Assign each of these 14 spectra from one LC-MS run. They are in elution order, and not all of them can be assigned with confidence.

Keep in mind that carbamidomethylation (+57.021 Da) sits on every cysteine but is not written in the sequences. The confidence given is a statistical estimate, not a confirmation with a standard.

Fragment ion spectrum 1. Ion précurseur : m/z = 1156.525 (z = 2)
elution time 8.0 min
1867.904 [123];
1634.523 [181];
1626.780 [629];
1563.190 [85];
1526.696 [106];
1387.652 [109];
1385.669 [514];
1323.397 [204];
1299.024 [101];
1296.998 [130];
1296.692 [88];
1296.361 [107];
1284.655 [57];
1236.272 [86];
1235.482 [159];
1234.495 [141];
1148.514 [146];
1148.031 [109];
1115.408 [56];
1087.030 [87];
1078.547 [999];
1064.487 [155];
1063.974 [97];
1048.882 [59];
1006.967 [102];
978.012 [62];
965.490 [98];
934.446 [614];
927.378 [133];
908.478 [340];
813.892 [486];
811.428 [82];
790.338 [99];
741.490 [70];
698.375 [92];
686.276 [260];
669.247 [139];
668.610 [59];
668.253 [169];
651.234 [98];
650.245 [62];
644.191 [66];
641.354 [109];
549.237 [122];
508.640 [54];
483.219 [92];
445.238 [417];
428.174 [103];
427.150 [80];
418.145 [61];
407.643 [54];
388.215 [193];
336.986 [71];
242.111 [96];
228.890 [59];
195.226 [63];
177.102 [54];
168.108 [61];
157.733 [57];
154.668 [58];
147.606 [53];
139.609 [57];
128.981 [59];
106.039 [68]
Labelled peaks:
388.22: y4
445.24: y5
641.35: y7
698.38: y8
811.43: y9
908.48: y10
965.49: y11
1078.55: y12
1385.67: y15
1626.78: y18
813.89: y18++
1867.90: y21
934.45: y21++
686.28: b8
927.38: b11
1234.50: b14
427.15: b5-H2O
668.25: b8-H2O
669.25: b8-NH3
1148.03: precursor-NH3++
242.11: int. P[+15.9949]GA
483.22: int. P[+15.9949]GAP[+15.9949]GA
549.24: int. P[+15.9949]GAP[+15.9949]GH
Peptide: GENGSP[+15.9949]GAP[+15.9949]GAP[+15.9949]GHP[+15.9949]GPP[+15.9949]GPVGPSGK
Match confidence: low
Precursor neutral mass: 2311.035 Da

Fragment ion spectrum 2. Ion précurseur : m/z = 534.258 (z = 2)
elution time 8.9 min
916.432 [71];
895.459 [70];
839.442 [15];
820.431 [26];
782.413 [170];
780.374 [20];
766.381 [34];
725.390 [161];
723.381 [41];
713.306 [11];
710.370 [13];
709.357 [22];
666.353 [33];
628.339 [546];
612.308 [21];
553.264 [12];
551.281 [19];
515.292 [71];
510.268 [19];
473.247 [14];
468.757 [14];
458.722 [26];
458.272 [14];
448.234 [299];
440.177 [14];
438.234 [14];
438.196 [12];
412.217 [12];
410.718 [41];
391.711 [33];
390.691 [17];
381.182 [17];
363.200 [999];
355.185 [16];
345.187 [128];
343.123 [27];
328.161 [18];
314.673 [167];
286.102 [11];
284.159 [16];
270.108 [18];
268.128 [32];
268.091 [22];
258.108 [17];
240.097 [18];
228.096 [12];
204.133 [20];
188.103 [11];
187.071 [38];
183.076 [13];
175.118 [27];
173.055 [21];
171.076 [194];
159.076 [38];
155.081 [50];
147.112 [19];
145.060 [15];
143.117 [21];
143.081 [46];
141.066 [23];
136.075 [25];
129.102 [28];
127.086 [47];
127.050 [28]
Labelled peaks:
175.12: y1
345.19: y3
458.27: y4
515.29: y5
628.34: y6
314.67: y6++
725.39: y7
363.20: y7++
782.41: y8
391.71: y8++
895.46: y9
448.23: y9++
173.06: b2
286.10: b3
343.12: b4
440.18: b5
328.16: y3-NH3
268.09: b3-H2O
145.06: a2
258.11: a3
127.09: int. GP-CO
143.08: int. P[+15.9949]G-CO
155.08: int. GP
171.08: int. P[+15.9949]G
268.13: int. P[+15.9949]GP
284.16: int. P[+15.9949]GI
438.20: int. P[+15.9949]GPP[+15.9949]G
551.28: int. P[+15.9949]GPP[+15.9949]GI
Peptide: GDP[+15.9949]GPP[+15.9949]GIP[+15.9949]GR
Match confidence: moderate
Precursor neutral mass: 1066.501 Da

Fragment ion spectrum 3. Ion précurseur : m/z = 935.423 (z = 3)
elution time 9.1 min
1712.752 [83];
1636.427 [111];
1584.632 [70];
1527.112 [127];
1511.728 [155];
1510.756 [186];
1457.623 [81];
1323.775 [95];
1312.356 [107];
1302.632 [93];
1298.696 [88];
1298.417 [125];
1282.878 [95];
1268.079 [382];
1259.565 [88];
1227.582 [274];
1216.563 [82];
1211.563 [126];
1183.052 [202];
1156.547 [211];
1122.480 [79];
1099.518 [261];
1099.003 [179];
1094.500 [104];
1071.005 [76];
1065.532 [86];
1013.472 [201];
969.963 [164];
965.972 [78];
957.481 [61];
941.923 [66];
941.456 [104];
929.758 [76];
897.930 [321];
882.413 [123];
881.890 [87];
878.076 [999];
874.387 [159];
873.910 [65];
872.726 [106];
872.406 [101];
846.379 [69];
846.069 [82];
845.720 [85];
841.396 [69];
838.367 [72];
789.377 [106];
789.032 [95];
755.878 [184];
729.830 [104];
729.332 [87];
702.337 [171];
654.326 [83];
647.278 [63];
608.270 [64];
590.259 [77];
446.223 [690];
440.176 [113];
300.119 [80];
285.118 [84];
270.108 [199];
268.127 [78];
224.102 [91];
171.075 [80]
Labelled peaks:
446.22: y4
702.34: y7
874.39: y9
1099.52: y11
1156.55: y12
1227.58: y13
1510.76: y16
755.88: y16++
841.40: y18++
897.93: y19++
941.46: y20++
969.96: y21++
1013.47: y22++
1099.00: y24++
1183.05: y26++
1211.56: y27++
1268.08: y28++
845.72: y28+++
878.08: y29+++
270.11: b3
440.18: b5
608.27: b7
1259.57: y28-NH3++
590.26: b7-H2O
647.28: b8-H2O
929.76: precursor-NH3+++
171.08: int. P[+15.9949]G
268.13: int. GPP[+15.9949]
285.12: int. P[+15.9949]GN
300.12: int. P[+15.9949]GE
Peptide: DGPP[+15.9949]GPAGNSGSP[+15.9949]GNP[+15.9949]GIAGPKGDAGQP[+15.9949]GEK
Match confidence: moderate
Precursor neutral mass: 2803.247 Da

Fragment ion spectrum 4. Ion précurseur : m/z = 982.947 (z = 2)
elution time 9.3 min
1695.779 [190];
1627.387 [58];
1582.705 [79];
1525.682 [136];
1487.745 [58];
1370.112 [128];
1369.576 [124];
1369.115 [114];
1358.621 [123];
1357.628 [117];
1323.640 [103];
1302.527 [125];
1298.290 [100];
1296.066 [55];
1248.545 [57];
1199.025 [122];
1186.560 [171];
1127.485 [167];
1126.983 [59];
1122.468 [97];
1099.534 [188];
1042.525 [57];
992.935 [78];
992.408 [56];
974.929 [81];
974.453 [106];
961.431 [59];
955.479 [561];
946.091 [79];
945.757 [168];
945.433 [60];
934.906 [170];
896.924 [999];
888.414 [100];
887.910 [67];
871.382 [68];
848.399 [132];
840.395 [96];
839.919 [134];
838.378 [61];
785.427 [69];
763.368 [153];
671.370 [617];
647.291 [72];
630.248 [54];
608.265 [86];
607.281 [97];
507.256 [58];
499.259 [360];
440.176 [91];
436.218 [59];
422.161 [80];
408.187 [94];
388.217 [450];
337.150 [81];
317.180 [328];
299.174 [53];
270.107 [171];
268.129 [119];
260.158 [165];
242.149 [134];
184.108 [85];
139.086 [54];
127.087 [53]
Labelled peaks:
260.16: y2
317.18: y3
388.22: y4
671.37: y7
955.48: y10
1099.53: y12
1186.56: y13
1357.63: y15
763.37: y17++
1695.78: y19
848.40: y19++
896.92: y20++
270.11: b3
440.18: b5
608.27: b7
242.15: y2-H2O
887.91: y20-H2O++
888.41: y20-NH3++
422.16: b5-H2O
992.41: b12-H2O
268.13: int. GPP[+15.9949]
436.22: int. PP[+15.9949]GPA
1358.62: y15 iso1
Peptide: DGPP[+15.9949]GPAGNSGSP[+15.9949]GNP[+15.9949]GIAGP[+15.9949]K
Match confidence: moderate
Precursor neutral mass: 1963.879 Da

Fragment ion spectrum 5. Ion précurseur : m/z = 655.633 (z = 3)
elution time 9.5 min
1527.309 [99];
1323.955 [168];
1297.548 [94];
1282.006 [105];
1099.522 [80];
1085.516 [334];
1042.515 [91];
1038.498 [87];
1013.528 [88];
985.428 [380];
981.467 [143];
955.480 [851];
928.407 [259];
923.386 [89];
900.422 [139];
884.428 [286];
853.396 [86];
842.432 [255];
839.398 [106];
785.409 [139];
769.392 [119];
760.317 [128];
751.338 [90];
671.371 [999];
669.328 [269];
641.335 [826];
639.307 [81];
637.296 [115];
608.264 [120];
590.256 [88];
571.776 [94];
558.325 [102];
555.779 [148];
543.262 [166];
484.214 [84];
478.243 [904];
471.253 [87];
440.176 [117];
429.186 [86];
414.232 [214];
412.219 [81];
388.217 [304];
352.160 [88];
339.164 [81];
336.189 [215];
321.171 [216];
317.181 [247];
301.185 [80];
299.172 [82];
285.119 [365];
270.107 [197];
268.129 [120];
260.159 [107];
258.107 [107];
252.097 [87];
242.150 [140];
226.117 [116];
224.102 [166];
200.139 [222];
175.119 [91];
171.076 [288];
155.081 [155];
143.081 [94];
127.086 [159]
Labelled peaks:
260.16: y2
317.18: y3
388.22: y4
558.33: y6
671.37: y7
336.19: y7++
785.41: y8
842.43: y9
955.48: y10
478.24: y10++
1042.52: y11
1099.52: y12
270.11: b3
440.18: b5
608.26: b7
923.39: b11
242.15: y2-H2O
299.17: y3-H2O
839.40: y19-H2O++
252.10: b3-H2O
590.26: b7-H2O
127.09: int. GP-CO
143.08: int. P[+15.9949]G-CO
155.08: int. GP
171.08: int. P[+15.9949]G
226.12: int. GPA
258.11: int. GSP[+15.9949]
268.13: int. GPP[+15.9949]
285.12: int. P[+15.9949]GN
339.16: int. P[+15.9949]GPA
412.22: int. P[+15.9949]GIAG
484.21: int. PAGNSG
Peptide: DGPP[+15.9949]GPAGNSGSP[+15.9949]GNP[+15.9949]GIAGP[+15.9949]K
Match confidence: moderate
Precursor neutral mass: 1963.877 Da

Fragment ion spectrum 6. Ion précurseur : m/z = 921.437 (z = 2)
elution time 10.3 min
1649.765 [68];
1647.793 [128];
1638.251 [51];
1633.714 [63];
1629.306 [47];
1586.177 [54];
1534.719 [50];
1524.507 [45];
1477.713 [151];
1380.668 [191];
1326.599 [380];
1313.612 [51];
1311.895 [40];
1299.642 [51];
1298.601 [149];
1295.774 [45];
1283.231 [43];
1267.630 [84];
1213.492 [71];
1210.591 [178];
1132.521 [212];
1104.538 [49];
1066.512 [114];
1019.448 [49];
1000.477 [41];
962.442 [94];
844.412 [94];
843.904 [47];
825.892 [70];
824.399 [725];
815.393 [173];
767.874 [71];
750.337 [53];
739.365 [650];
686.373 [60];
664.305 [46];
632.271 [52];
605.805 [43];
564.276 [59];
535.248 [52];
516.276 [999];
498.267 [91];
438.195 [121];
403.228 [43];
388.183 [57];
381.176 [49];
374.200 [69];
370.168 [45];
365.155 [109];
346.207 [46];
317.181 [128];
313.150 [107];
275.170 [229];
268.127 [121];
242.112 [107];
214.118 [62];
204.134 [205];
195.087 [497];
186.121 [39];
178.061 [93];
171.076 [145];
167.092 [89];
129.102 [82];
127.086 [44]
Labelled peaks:
204.13: y2
275.17: y3
346.21: y4
403.23: y5
516.28: y6
686.37: y8
1210.59: y13
605.81: y13++
1267.63: y14
1380.67: y15
1477.71: y16
739.37: y16++
767.87: y17++
1647.79: y18
824.40: y18++
195.09: b2
365.16: b4
632.27: b7
1326.60: b14
129.10: y1-H2O
815.39: y18-H2O++
167.09: a2
1298.60: a14
171.08: int. P[+15.9949]G
242.11: int. P[+15.9949]GA
268.13: int. P[+15.9949]GP
313.15: int. P[+15.9949]GAA
370.17: int. P[+15.9949]GAAG
381.18: int. P[+15.9949]GPP[+15.9949]
438.20: int. P[+15.9949]GPP[+15.9949]G
535.25: int. P[+15.9949]GPP[+15.9949]GP
Peptide: GHP[+15.9949]GPP[+15.9949]GPP[+15.9949]GEQGLP[+15.9949]GAAGK
Match confidence: moderate
Precursor neutral mass: 1840.859 Da

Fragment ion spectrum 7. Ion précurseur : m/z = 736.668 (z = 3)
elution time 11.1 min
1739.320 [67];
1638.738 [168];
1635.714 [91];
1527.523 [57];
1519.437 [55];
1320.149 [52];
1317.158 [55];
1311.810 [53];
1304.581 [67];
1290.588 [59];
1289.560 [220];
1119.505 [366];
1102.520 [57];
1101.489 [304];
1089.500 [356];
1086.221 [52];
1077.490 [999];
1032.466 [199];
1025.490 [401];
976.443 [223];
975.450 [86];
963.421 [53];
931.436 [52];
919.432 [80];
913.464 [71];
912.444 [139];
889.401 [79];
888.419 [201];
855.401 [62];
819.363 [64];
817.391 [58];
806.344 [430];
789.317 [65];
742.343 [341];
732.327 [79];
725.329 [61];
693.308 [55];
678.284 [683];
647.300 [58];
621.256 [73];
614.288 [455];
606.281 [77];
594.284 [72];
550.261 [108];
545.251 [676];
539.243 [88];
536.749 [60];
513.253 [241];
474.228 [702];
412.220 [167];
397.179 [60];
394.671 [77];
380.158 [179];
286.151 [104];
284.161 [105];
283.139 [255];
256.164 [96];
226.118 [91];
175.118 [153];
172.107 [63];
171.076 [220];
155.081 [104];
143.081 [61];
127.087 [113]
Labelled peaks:
175.12: y1
474.23: y4
621.26: y5
678.28: y6
806.34: y7
919.43: y8
976.44: y9
1089.50: y10
545.25: y10++
963.42: y20++
155.08: b2
226.12: b3
283.14: b4
550.26: b7
817.39: b10
888.42: b11
975.45: b12
1032.47: b13
1119.51: b14
1289.56: b16
286.15: y2-H2O
614.29: y6-CH4SO
789.32: y7-NH3
394.67: y7-H2O++
912.44: y9-CH4SO
513.25: y10-CH4SO++
931.44: y20-CH4SO++
742.34: b9-H2O
1101.49: b14-H2O
127.09: a2
143.08: int. P[+15.9949]G-CO
171.08: int. P[+15.9949]G
284.16: int. P[+15.9949]GL
412.22: int. P[+15.9949]GLQ
Peptide: GPAGPP[+15.9949]GPP[+15.9949]GASGSP[+15.9949]GLQGM[+15.9949]P[+15.9949]GER
Match confidence: moderate
Precursor neutral mass: 2206.982 Da

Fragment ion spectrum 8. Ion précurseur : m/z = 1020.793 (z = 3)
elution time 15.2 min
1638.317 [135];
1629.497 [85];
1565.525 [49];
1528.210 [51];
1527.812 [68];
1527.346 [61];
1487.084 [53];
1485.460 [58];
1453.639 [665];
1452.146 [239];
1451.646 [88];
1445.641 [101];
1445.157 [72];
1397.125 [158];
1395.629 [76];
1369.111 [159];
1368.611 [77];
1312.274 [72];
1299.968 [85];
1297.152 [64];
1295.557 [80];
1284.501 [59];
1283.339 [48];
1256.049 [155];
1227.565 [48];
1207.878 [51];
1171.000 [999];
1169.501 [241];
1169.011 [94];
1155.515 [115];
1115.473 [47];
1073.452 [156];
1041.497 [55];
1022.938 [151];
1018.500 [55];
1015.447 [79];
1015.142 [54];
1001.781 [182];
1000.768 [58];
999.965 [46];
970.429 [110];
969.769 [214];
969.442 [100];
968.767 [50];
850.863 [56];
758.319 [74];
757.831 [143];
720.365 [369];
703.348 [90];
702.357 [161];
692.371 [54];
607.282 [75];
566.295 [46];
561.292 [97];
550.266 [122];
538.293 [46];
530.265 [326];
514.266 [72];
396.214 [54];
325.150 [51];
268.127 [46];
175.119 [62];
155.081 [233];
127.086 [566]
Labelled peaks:
175.12: y1
530.27: y5
1073.45: y11
757.83: y15++
850.86: y17++
1171.00: y24++
1256.05: y26++
1368.61: y28++
1397.13: y29++
1453.64: y30++
1001.78: y31+++
155.08: b2
268.13: b3
325.15: b4
550.27: b6
607.28: b7
720.37: b8
1018.50: b11
702.36: b8-H2O
703.35: b8-NH3
127.09: a2
692.37: a8
566.30: int. P[+15.9949]GPQGL
1369.11: y28++ iso1
Peptide: GPP[+15.9949]GPQGLP[+15.9949]GQP[+15.9949]GTAGEP[+15.9949]GRDGNP[+15.9949]GSDGQP[+15.9949]GR
Match confidence: low
Precursor neutral mass: 3059.357 Da

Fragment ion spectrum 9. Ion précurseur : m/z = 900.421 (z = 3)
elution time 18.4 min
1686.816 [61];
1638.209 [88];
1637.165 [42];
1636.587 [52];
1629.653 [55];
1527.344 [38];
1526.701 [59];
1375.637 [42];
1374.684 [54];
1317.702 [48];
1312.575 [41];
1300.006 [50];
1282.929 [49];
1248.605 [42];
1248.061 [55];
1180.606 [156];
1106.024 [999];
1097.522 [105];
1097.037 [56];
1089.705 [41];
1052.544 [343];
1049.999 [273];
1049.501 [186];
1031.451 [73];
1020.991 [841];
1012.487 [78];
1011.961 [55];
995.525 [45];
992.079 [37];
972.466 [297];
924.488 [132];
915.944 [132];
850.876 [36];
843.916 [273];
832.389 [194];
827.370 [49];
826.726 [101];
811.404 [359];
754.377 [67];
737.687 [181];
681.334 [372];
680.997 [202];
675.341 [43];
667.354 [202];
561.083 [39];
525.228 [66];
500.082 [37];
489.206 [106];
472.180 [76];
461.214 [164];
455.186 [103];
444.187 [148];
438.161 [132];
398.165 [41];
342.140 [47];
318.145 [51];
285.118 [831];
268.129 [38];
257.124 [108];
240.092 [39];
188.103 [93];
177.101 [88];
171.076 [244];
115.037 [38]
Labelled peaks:
667.35: y7
754.38: y8
811.40: y9
924.49: y10
995.53: y11
1052.54: y12
1180.61: y13
1374.68: y15
1686.82: y19
843.92: y19++
915.94: y21++
972.47: y22++
1020.99: y23++
1049.50: y24++
1106.02: y25++
832.39: y28+++
318.15: b3
489.21: b5
1012.49: y23-NH3++
1097.52: y25-NH3++
472.18: b5-NH3
177.10: a2
461.21: a5
171.08: int. P[+15.9949]G
257.12: int. QGA
268.13: int. P[+15.9949]GP
285.12: int. P[+15.9949]GN
342.14: int. GNP[+15.9949]G
398.17: int. P[+15.9949]GNP[+15.9949]
455.19: int. P[+15.9949]GNP[+15.9949]G
525.23: int. P[+15.9949]GPP[+15.9949]GS
1050.00: y24++ iso1
Peptide: GFP[+15.9949]GNP[+15.9949]GPP[+15.9949]GSP[+15.9949]GAAGHQGAIGSP[+15.9949]GPAGPR
Match confidence: moderate
Precursor neutral mass: 2698.241 Da

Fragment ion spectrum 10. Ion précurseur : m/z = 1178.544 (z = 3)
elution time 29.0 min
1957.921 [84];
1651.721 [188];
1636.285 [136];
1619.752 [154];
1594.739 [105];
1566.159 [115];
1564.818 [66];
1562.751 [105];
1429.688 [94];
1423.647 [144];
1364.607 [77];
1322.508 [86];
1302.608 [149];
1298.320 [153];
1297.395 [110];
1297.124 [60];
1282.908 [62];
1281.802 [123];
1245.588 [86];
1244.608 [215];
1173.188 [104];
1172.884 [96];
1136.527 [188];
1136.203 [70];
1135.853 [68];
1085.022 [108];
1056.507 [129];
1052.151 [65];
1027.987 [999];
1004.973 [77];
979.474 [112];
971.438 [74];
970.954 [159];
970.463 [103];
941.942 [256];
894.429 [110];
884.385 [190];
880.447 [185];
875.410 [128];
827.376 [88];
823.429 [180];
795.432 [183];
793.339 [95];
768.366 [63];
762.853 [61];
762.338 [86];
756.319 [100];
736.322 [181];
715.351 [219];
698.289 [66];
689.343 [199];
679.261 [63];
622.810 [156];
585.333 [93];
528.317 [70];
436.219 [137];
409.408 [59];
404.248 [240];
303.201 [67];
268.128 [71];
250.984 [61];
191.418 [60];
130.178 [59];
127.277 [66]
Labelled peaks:
303.20: y3
404.25: y4
689.34: y7
875.41: y9
1244.61: y13
622.81: y13++
1429.69: y15
715.35: y15++
941.94: y20++
970.46: y21++
1135.85: y37+++
756.32: b8
827.38: b9
884.39: b10
762.34: b17++
1594.74: b18
1651.72: b19
1172.88: precursor-NH3+++
268.13: int. GPP[+15.9949]
436.22: int. PP[+15.9949]GPA
Peptide: GAP[+15.9949]GDRGEAGPP[+15.9949]GPAGFAGPP[+15.9949]GADGQP[+15.9949]GAKGEP[+15.9949]GDTGVK
Match confidence: very low
Precursor neutral mass: 3532.610 Da

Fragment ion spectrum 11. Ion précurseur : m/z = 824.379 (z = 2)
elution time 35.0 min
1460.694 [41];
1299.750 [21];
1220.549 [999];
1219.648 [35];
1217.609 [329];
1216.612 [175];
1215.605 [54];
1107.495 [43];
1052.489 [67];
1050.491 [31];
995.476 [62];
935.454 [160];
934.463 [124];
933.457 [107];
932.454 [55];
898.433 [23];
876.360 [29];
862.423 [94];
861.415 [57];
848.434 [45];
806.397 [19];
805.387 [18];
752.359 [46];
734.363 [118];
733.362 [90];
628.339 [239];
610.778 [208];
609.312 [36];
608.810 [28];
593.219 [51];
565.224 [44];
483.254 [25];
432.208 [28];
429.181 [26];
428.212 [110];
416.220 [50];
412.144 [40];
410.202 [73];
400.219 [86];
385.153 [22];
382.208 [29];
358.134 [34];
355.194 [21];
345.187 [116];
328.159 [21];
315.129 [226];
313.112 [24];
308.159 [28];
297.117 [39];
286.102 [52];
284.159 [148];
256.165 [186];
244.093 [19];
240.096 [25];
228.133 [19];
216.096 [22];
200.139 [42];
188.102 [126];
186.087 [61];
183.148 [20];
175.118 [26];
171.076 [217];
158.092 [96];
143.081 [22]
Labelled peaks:
175.12: y1
345.19: y3
628.34: y6
935.45: y9
1107.50: y11
1220.55: y12
610.78: y12++
752.36: y15++
315.13: b4
428.21: b5
158.09: y1-NH3
328.16: y3-NH3
240.10: b3-H2O
297.12: b4-H2O
410.20: b5-H2O
400.22: a5
143.08: int. P[+15.9949]G-CO
171.08: int. P[+15.9949]G
284.16: int. P[+15.9949]GI
286.10: int. P[+15.9949]GD
593.22: int. P[+15.9949]GDSGY
Peptide: GSP[+15.9949]GIP[+15.9949]GDSGYP[+15.9949]GLP[+15.9949]GR
Match confidence: moderate
Precursor neutral mass: 1646.743 Da

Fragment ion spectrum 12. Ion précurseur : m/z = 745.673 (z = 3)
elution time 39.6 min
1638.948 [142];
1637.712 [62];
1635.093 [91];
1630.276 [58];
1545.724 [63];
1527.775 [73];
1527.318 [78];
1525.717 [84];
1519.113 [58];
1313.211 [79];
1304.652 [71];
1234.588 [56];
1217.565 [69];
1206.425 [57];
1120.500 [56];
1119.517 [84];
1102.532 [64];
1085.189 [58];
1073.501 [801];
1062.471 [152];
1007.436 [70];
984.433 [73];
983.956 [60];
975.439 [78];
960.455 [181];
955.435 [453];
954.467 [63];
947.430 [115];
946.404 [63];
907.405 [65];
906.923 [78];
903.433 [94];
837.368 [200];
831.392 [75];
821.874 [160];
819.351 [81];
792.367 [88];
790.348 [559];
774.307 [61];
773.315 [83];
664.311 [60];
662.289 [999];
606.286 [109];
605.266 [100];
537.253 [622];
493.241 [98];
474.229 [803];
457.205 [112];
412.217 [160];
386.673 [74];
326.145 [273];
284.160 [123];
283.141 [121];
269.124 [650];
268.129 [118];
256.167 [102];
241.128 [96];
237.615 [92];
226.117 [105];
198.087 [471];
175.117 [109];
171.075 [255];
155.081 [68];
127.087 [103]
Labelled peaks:
175.12: y1
474.23: y4
237.62: y4++
605.27: y5
662.29: y6
790.35: y7
903.43: y8
960.46: y9
1073.50: y10
537.25: y10++
457.21: y4-NH3
773.32: y7-NH3
386.67: y7-H2O++
127.09: int. GP-CO
155.08: int. GP
171.08: int. GP[+15.9949]
268.13: int. GPP[+15.9949]
283.14: int. QGP
284.16: int. P[+15.9949]GL
412.22: int. P[+15.9949]GLQ
Peptide: GAAGP[+15.9949]DGPP[+15.9949]GAQGPP[+15.9949]GLQGMP[+15.9949]GER
Match confidence: very low
Lower-ranked matches: GAAGPDGP[+15.9949]P[+15.9949]GAQGPP[+15.9949]GLQGMP[+15.9949]GER, very low; GAAGPDGPP[+15.9949]GAQGP[+15.9949]P[+15.9949]GLQGMP[+15.9949]GER, very low
Localization is not certain.
Precursor neutral mass: 2233.997 Da

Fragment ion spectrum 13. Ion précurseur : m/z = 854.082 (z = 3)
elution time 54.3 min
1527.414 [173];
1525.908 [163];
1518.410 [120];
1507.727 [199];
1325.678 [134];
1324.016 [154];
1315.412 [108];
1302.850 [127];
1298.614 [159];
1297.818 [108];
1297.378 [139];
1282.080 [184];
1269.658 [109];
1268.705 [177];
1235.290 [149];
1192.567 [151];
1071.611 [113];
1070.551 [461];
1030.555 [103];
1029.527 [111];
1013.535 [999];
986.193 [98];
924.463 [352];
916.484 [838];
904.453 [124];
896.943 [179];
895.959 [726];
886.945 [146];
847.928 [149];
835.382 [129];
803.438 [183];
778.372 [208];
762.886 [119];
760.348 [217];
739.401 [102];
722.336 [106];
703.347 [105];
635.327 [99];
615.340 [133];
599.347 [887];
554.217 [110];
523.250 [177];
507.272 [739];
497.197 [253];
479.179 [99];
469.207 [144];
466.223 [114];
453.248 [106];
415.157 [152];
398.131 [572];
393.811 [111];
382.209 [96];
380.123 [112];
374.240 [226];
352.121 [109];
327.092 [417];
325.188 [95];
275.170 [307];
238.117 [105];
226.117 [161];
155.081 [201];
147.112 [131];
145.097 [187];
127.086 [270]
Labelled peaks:
147.11: y1
275.17: y3
374.24: y4
599.35: y7
803.44: y9
916.48: y10
1013.54: y11
507.27: y11++
1070.55: y12
1325.68: y15
895.96: y20++
924.46: y21++
415.16: b5
886.95: y20-H2O++
327.09: b4-NH3
398.13: b5-NH3
497.20: b6-NH3
554.22: b7-NH3
127.09: int. GP-CO
155.08: int. GP
226.12: int. AGP
325.19: int. PGAV
382.21: int. PGAVG
466.22: int. PP[+15.9949]GPT
523.25: int. PP[+15.9949]GPTG
Peptide: GNDGAVGAAGPP[+15.9949]GPTGPTGPP[+15.9949]GFPGAVGAK
Match confidence: very low
Precursor neutral mass: 2559.224 Da

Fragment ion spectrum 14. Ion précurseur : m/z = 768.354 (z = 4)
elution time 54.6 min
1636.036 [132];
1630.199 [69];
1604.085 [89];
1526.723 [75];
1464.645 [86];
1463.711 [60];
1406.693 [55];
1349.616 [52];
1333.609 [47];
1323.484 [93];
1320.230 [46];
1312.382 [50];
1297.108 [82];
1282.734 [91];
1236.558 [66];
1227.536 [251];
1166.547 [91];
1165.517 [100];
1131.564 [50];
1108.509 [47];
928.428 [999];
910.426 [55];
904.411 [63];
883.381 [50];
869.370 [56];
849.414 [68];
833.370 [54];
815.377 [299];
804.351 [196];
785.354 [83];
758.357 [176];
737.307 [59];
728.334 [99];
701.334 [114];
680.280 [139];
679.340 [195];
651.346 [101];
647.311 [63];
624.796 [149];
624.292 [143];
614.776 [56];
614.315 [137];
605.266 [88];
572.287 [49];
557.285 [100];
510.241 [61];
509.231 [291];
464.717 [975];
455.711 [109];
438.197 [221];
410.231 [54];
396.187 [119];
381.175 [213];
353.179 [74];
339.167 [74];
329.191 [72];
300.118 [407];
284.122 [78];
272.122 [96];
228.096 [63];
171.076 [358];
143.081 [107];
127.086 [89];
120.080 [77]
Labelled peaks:
329.19: y3
557.29: y5
614.32: y6
701.33: y7
758.36: y8
815.38: y9
928.43: y10
464.72: y10++
1227.54: y13
804.35: y17++
679.34: b8
849.41: b10
1131.56: b13
1406.69: b15
1463.71: b16
910.43: y10-H2O
455.71: y10-H2O++
605.27: y13-H2O++
651.35: a8
143.08: int. P[+15.9949]G-CO
171.08: int. P[+15.9949]G
228.10: int. P[+15.9949]GG
284.12: int. PGE
300.12: int. GEP[+15.9949]
339.17: int. PP[+15.9949]GA
381.18: int. P[+15.9949]GPP[+15.9949]
396.19: int. P[+15.9949]GPQ
438.20: int. P[+15.9949]GPP[+15.9949]G
509.23: int. P[+15.9949]GPP[+15.9949]GA
120.08: imm. F
Peptide: GLP[+15.9949]GPP[+15.9949]GAP[+15.9949]GPQGFQGPPGEP[+15.9949]GEP[+15.9949]GGSGPMGPR
Match confidence: very low
Precursor neutral mass: 3069.387 Da

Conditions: Protease: trypsin. MS instrument: LTQ Orbitrap Velos.